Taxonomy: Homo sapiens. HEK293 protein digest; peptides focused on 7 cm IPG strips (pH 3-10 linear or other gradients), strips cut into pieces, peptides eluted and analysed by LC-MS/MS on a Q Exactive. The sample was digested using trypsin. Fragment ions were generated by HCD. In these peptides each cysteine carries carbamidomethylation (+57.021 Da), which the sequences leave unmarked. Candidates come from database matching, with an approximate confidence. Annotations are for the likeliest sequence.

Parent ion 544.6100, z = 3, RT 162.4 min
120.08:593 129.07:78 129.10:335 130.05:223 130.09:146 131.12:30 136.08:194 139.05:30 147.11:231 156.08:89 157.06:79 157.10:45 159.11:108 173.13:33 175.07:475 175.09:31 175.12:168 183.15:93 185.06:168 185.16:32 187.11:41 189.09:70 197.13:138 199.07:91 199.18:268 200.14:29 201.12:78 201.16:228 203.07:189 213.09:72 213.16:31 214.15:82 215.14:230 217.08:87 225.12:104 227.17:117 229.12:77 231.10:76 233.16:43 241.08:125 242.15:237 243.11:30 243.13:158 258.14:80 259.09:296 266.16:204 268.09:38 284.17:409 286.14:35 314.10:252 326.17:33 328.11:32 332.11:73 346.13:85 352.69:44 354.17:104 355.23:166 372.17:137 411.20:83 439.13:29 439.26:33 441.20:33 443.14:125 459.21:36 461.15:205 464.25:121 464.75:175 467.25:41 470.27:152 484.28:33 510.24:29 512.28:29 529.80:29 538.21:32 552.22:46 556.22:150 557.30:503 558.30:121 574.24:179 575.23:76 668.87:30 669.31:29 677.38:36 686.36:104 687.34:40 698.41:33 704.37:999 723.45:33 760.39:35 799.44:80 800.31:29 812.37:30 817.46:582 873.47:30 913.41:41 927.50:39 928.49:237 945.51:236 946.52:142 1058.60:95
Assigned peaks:
- y1 +K, 147.11
- y2 +H, 284.17
- y4 +SV, 470.27
- y5 +S, 557.30
- y6 +F, 704.37
- y6++, 352.69
- y7 +I, 817.46
- y8 +Q, 945.51
- y9 +L, 1058.60
- y9++, 529.80
- b2 +DS, 203.07
- b3 +E, 332.11
- b4 +E, 461.15
- b5 +L, 574.24
- y1-H2O, 129.10
- y1-NH3, 130.09
- y2-H2O, 266.16
- y6-H2O, 686.36
- y7-H2O, 799.44
- y8-H2O, 927.50
- y8-NH3, 928.49
- y8-H2O++, 464.25
- y8-NH3++, 464.75
- b2-H2O, 185.06
- b3-H2O, 314.10
- b4-H2O, 443.14
- b5-H2O, 556.22
- b6-H2O, 669.31
- a2, 175.07
- internal SV-CO, 159.11
- internal SV, 187.11
- internal SE-CO, 189.09
- internal SE-H2O, 199.07
- internal LL-CO, 199.18
- internal LQ-CO, 214.15
- internal EL-CO, 215.14
- internal SE, 217.08
- internal EL-H2O, 225.12
- internal LL, 227.17
- internal EE-CO, 231.10
- internal EE-H2O, 241.08
- internal LQ, 242.15
- internal EL, 243.13
- internal EE, 259.09
- internal SEE-H2O, 328.11
- internal SEE, 346.13
- internal EEL-H2O, 354.17
- internal LLQ, 355.23
- internal EEL, 372.17
- internal SSVH, 411.20
- internal SEEL, 459.21
- internal ELLQ, 484.28
- imm F, 120.08
Top candidate: DSEELLQIFSSVHK, confident
Modifications: none; Calculated monoisotopic mass: 1630.8203 Da; Precursor error: -7.4 ppm; Bonds covered: 11 of 13; From protein: Ribonucleoprotein PTB-binding 2 (RAVER2, Q9HCJ3); Taxon: Homo sapiens; Neutral mass: 1630.808 Da; Residues whose order the peaks leave open: D1-S2, S11-V12